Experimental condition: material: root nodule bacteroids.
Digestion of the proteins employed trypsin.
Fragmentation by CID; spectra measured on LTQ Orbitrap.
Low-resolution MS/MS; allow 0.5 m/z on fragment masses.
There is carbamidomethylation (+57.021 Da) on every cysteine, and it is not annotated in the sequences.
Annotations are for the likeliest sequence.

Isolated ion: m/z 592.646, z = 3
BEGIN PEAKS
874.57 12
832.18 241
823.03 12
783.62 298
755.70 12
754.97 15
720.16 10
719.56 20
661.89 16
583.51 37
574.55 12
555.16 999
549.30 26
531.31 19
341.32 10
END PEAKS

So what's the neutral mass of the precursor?
Applying (m/z − 1.00728) × 3 yields 1774.916 Da.

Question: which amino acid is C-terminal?
K = lysine.

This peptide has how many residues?
The peptide is 17 residues long.

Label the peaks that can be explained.
  874.57 y8
  783.62 y15 2+
  832.18 y16 2+ +P
  555.16 y16 3+
  583.51 b6

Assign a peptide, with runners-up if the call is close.
1. IPGADEATFTELANKAK	0.99

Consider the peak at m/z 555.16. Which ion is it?
The peak at m/z 555.16 is the ion y16 3+, which here means the last 16 residues (PGADEATFTELANKAK), charge 3+.

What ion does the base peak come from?
The peak at m/z 555.16 is y16 3+: the last 16 residues (PGADEATFTELANKAK), charge 3+.